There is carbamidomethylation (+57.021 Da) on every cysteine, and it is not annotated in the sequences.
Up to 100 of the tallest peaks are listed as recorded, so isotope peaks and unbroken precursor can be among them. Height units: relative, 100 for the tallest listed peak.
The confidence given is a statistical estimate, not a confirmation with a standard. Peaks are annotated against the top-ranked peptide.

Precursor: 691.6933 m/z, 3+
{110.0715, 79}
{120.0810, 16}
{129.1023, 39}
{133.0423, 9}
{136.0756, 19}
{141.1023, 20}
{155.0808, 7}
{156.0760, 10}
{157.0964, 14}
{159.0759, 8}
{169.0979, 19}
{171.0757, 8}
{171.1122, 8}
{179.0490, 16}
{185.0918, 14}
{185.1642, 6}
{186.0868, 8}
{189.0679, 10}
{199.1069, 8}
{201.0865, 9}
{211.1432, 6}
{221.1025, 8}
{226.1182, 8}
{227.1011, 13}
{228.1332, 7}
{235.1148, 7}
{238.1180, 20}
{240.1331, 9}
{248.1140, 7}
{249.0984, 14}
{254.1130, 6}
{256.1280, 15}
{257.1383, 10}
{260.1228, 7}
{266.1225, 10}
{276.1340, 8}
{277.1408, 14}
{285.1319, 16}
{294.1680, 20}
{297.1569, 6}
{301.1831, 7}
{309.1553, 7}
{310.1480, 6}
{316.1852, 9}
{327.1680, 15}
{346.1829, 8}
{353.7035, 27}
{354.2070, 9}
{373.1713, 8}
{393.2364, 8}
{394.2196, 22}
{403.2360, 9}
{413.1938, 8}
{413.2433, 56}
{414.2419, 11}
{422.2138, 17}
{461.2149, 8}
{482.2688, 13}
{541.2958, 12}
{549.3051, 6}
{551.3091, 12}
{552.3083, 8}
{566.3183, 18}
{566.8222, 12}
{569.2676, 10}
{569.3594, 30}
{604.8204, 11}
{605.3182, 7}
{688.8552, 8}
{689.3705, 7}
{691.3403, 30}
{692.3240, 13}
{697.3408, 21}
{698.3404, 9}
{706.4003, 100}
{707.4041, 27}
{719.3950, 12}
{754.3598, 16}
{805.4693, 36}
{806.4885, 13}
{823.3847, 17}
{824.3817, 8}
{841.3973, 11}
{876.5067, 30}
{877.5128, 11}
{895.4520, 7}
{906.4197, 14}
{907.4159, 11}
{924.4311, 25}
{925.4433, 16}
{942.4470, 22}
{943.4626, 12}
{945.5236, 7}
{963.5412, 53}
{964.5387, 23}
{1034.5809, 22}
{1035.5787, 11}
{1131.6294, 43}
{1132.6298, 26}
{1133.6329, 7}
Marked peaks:
y6	706.4003
imm(H)	110.0715
y4	413.2433
y9	963.5412
y11	1131.6294
a2	129.1023
y7	805.4693
y8	876.5067
y6 M+1	707.4041
y6++	353.7035
y11 M+1	1132.6298
b9-H2O	924.4311
y9 M+1	964.5387
y10	1034.5809
b9	942.4470
a4	394.2196
b6	697.3408
int PA-CO	141.1023
int PAS-H2O	238.1180
int HR	294.1680
int PA	169.0979
y11++	566.3183
b4	422.2138
b8-H2O	823.3847
b7	754.3598
imm(F)	120.0810
int PAS	256.1280
int PASA	327.1680
b2	157.0964
y9++	482.2688
y11++ M+1	566.8222
y8 M+1	877.5128
b8	841.3973
y10 M+1	1035.5787
int QH	266.1225
b6 M+1	698.3404
y3	316.1852
y6++ M+1	354.2070
y7++	403.2360
int QHF	413.1938
int TP	199.1069
int AS	159.0759
int QG	186.0868
int FQ	276.1340
b8-H2O M+1	824.3817
int VHR	393.2364
y14++	688.8552
int AV	171.1122
y9-H2O	945.5236
y11 M+2	1133.6329
y6-NH3	689.3705
int VQ	228.1332
int PL	211.1432
Proposed peptides:
#1 GVQHFQGSTPASAVHRPPLS (confidence 99%)
PTMs: none; Theoretical neutral mass: 2072.0552 Da; Intensity explained: 68%; Bonds covered: 13 of 19; Observed mass: 2072.058 Da; Order not fixed by the main ion series: G1-V2, Q3-H4, F5-Q6, H15-R16, P18-S20

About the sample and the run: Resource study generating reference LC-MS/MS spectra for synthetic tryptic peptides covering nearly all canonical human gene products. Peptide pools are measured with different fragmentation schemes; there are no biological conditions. Conditions of this sample: run type: standard. Dissociation method: HCD. These are synthetic peptides, not a digest.